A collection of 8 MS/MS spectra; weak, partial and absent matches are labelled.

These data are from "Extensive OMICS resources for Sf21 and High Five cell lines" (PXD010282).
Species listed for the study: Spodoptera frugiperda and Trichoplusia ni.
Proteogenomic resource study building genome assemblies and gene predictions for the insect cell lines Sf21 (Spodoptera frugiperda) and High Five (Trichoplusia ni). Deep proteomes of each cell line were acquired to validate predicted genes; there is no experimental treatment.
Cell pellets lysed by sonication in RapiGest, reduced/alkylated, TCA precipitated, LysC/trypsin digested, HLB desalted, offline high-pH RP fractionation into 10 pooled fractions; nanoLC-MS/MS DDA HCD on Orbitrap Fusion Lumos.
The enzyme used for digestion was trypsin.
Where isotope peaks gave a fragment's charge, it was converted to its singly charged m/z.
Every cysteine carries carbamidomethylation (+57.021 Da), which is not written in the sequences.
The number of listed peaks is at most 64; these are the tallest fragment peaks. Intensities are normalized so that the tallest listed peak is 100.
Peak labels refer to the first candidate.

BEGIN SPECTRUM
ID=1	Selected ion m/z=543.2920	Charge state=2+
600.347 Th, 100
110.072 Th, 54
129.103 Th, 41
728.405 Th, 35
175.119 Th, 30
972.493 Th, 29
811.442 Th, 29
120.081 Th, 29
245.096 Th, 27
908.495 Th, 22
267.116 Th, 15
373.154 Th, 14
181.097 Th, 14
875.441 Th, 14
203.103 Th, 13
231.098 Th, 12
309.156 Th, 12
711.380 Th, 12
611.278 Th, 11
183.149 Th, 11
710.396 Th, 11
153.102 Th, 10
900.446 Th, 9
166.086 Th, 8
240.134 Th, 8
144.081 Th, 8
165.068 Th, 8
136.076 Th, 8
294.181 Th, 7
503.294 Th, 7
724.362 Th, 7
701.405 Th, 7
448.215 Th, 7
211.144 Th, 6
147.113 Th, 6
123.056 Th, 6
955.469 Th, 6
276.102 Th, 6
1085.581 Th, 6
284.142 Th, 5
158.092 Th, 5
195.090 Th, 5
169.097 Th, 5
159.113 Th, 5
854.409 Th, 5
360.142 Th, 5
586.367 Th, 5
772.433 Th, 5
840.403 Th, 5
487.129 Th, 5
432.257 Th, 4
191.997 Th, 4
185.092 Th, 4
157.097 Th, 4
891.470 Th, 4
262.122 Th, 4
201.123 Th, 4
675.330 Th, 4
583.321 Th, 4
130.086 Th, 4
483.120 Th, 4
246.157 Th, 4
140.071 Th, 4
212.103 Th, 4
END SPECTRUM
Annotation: {"175.119": "y1", "246.157": "y2", "432.257": "y4", "503.294": "y5", "600.347": "y6", "728.405": "y7", "875.441": "y8", "972.493": "y9", "211.144": "b2", "158.092": "y1-NH3", "583.321": "y6-NH3", "710.396": "y7-H2O", "711.380": "y7-NH3", "811.442": "y8-CH4SO", "908.495": "y9-CH4SO", "955.469": "y9-NH3", "294.181": "b3-CH4SO", "183.149": "a2", "1085.581": "prec", "373.154": "PM[Oxidation]Q internal"}
Proposed sequence: LPM[Oxidation]QPASVAR
Confidence: 99%
Order taken from the database: S7-V8

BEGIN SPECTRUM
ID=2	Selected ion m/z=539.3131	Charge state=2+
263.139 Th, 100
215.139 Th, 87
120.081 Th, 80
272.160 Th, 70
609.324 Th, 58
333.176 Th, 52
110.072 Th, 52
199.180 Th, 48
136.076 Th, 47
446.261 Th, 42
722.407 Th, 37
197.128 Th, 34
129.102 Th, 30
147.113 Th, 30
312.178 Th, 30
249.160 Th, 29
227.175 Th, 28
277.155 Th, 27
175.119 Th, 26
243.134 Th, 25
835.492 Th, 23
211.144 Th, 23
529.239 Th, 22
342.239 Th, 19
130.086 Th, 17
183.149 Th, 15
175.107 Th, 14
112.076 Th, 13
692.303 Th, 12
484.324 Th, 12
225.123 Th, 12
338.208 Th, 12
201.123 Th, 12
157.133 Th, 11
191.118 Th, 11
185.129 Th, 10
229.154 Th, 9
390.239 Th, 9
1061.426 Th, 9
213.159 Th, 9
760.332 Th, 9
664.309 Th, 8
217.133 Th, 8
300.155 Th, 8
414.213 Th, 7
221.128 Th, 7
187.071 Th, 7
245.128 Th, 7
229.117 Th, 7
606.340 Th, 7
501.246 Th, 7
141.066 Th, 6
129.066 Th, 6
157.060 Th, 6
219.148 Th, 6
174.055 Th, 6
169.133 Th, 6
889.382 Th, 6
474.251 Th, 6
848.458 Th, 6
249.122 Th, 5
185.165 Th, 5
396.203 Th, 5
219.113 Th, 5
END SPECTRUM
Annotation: {"147.113": "y1", "333.176": "y3", "446.261": "y4", "609.324": "y5", "722.407": "y6", "835.492": "y7", "243.134": "b2", "129.102": "y1-H2O", "130.086": "y1-NH3", "225.123": "b2-H2O", "338.208": "b3-H2O", "215.139": "a2", "300.155": "LGE internal", "390.239": "LLY internal", "136.076": "imm. Y"}
Proposed sequence: ELLLYLGEK
Confidence: 99%
Order taken from the database: E1-L2, G7-E8

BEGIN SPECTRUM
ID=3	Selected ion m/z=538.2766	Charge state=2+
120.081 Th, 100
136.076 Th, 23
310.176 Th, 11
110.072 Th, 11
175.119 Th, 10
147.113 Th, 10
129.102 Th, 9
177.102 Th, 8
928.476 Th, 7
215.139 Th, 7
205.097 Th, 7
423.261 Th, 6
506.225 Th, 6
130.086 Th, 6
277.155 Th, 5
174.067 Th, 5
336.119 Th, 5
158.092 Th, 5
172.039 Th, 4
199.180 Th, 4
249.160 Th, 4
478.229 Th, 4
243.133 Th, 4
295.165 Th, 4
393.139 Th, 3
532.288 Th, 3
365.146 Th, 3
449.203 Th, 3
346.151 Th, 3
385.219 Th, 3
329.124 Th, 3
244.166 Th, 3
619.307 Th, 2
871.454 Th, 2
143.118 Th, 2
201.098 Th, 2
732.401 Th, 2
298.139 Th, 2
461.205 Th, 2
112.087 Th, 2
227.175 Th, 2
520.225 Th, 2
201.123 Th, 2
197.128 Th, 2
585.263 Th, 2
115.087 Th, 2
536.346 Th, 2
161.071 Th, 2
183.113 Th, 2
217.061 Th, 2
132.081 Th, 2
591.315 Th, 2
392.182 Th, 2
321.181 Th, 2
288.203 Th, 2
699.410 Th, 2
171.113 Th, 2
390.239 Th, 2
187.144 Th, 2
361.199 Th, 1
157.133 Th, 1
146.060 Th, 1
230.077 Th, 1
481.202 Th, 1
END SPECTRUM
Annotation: {"147.113": "y1", "310.176": "y2", "423.261": "y3", "536.346": "y4", "699.410": "y5", "871.454": "y7", "928.476": "y8", "205.097": "b2", "129.102": "y1-H2O", "130.086": "y1-NH3", "177.102": "a2", "199.180": "LL-CO internal", "227.175": "LL internal", "230.077": "GGD internal", "249.160": "YL-CO internal", "277.155": "YL internal", "336.119": "GDY internal", "390.239": "YLL internal", "392.182": "DYL internal", "393.139": "GGDY internal", "449.203": "GDYL internal", "120.081": "imm. F", "136.076": "imm. Y"}
Proposed sequence: FGGDYLLYK
Confidence: 50%
Alternatives: FGGDYLIYK, 50%

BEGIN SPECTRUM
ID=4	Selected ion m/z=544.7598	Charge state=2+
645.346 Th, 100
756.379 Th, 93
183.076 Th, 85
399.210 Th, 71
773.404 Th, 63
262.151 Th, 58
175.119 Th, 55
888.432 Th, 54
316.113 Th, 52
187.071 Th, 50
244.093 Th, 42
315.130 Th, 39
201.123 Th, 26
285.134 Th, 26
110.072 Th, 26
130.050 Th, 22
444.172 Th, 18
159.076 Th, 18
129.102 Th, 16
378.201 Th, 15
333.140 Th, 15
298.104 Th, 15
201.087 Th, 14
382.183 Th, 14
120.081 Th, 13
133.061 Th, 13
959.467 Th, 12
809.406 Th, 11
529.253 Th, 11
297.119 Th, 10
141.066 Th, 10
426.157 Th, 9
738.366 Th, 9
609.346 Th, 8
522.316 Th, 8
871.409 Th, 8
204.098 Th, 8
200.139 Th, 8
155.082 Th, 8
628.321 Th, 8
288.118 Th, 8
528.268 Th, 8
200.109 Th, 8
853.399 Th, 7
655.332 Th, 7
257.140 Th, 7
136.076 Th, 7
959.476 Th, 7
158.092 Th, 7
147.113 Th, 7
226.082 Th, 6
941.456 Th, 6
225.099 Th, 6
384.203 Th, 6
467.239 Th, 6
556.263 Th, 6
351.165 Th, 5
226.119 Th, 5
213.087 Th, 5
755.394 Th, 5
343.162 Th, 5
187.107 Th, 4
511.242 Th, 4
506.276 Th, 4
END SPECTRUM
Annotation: {"175.119": "y1", "262.151": "y2", "399.210": "y3", "645.346": "y5", "773.404": "y6", "888.432": "y7", "959.467": "y8", "130.050": "b1", "201.087": "b2", "316.113": "b3", "444.172": "b4", "158.092": "y1-NH3", "382.183": "y3-NH3", "528.268": "y4-H2O", "529.253": "y4-NH3", "628.321": "y5-NH3", "755.394": "y6-H2O", "756.379": "y6-NH3", "378.201": "y6-H2O^2+", "871.409": "y7-NH3", "941.456": "y8-H2O", "183.076": "b2-H2O", "298.104": "b3-H2O", "426.157": "b4-H2O", "288.118": "a3", "159.076": "AD-CO internal", "187.071": "AD internal", "225.099": "HS internal", "244.093": "DQ internal", "257.140": "FH-CO internal", "285.134": "FH internal", "315.130": "ADQ internal", "343.162": "DQV internal", "384.203": "VFH internal", "110.072": "imm. H", "120.081": "imm. F"}
Proposed sequence: [Acetyl]-SADQVFHSR
Confidence: 99%
Order taken from the database: V5-F6

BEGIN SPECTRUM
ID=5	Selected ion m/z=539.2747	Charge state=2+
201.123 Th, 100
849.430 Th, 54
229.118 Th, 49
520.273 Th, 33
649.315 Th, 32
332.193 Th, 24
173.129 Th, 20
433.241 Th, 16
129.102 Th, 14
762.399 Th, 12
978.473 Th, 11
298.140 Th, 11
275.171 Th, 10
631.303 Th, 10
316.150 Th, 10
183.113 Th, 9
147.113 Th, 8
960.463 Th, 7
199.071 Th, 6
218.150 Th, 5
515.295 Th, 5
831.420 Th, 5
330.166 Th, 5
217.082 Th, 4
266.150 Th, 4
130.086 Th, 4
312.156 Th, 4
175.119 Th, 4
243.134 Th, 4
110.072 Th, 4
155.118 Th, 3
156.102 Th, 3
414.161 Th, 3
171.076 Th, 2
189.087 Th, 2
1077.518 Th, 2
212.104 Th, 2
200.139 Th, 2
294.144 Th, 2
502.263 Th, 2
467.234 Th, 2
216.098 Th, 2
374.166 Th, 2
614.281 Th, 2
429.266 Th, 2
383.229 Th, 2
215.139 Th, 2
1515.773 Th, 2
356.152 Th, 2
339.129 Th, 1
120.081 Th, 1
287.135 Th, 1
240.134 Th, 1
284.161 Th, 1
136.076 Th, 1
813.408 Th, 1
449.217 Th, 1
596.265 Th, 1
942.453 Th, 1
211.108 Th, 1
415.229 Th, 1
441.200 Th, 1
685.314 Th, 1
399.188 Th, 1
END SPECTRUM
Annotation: {"147.113": "y1", "218.150": "y2", "275.171": "y3", "332.193": "y4", "433.241": "y5", "520.273": "y6", "649.315": "y7", "762.399": "y8", "849.430": "y9", "978.473": "y10", "229.118": "b2", "316.150": "b3", "129.102": "y1-H2O", "130.086": "y1-NH3", "200.139": "y2-H2O", "415.229": "y5-H2O", "502.263": "y6-H2O", "631.303": "y7-H2O", "831.420": "y9-H2O", "960.463": "y10-H2O", "211.108": "b2-H2O", "298.140": "b3-H2O", "201.123": "a2", "171.076": "ST-H2O internal", "189.087": "ST internal", "199.071": "ES-H2O internal", "215.139": "LE-CO internal", "216.098": "TGG internal", "217.082": "ES internal", "243.134": "LE internal", "287.135": "TGGA internal", "312.156": "ESL-H2O internal", "330.166": "ESL internal"}
Proposed sequence: VESLESTGGAK
Confidence: 99%
Order taken from the database: none

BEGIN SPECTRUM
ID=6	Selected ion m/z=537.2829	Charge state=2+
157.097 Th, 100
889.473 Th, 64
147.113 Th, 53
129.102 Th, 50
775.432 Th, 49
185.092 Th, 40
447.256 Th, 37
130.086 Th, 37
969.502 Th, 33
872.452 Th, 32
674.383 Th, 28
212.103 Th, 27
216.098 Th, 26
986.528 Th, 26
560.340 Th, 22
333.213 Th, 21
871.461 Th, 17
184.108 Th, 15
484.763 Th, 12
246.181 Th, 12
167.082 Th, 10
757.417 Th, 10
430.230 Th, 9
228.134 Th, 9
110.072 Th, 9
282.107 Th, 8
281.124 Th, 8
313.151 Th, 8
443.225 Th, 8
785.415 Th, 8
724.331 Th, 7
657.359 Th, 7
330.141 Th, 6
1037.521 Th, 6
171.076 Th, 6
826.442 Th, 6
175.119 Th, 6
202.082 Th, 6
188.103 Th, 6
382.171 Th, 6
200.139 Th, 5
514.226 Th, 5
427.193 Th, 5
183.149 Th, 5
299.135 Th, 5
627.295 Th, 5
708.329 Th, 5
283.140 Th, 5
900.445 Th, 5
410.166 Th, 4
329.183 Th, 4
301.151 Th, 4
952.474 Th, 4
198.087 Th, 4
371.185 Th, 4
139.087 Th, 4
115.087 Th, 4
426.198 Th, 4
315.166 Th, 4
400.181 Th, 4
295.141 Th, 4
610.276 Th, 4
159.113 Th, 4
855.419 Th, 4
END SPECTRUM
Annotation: -
Proposed sequence: unassigned

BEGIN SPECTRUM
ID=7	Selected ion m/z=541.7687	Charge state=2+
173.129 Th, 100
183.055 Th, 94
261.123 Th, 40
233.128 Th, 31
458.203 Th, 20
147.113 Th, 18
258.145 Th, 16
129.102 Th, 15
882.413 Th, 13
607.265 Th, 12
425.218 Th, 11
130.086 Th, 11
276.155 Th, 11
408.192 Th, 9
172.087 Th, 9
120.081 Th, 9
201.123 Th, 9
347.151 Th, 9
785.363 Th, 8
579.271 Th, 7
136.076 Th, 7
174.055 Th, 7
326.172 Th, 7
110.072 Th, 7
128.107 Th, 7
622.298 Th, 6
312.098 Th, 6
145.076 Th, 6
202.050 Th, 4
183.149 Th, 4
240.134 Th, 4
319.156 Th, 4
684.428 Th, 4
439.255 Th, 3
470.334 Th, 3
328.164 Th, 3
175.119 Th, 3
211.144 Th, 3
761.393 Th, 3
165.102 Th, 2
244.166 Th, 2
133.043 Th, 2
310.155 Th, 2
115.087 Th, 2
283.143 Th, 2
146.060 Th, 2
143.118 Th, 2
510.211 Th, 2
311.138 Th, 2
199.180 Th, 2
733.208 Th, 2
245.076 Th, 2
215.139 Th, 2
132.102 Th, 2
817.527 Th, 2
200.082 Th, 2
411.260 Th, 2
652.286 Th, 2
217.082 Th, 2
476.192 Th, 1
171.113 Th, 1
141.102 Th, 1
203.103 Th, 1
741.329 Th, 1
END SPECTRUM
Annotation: -
Proposed sequence: unidentified

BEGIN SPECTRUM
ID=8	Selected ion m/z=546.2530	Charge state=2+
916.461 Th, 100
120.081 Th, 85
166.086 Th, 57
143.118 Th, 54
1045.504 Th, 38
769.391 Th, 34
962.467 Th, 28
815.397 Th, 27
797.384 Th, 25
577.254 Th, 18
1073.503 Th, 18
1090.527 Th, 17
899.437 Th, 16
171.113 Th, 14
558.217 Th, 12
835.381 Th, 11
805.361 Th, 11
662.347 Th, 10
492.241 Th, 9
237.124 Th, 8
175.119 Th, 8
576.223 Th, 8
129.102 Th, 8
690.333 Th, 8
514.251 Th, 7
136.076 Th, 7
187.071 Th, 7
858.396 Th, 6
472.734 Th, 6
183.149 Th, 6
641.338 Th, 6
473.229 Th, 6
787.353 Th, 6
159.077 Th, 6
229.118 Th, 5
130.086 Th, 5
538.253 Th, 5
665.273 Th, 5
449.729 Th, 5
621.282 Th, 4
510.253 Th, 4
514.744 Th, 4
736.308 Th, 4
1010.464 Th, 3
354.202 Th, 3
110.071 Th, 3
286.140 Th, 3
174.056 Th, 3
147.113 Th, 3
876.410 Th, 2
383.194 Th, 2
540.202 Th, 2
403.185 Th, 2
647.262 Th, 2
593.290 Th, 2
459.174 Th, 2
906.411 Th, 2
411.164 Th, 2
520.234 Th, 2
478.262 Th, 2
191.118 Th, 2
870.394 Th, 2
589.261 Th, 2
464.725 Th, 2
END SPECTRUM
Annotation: -
Proposed sequence: not identified